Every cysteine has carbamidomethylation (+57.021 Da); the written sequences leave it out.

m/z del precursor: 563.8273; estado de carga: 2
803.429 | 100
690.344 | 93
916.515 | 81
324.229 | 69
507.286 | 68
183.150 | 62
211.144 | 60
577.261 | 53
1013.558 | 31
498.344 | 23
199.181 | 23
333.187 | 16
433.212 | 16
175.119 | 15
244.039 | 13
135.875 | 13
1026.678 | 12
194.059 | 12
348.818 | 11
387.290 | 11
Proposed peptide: LPLLIEDASR [likely]; or LPLLLEDASR [long shot]
Measured neutral mass: 1125.640 Da
Peak annotations under the best match: y1 (175.119), a2 (183.150), b2 (211.144), b3 (324.229), y3 (333.187), y9^2+ (507.286), y5 (577.261), y6 (690.344), y7 (803.429), y8 (916.515), y9 (1013.558)

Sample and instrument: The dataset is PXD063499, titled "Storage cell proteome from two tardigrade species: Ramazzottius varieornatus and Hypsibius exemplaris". The study covers Ramazzottius varieornatus and Hypsibius exemplaris. Sample conditions: material: storage cells; treatment: starved 48 h. Digestion: trypsin. Instrument: Orbitrap Exploris 480 (fragmentation by HCD).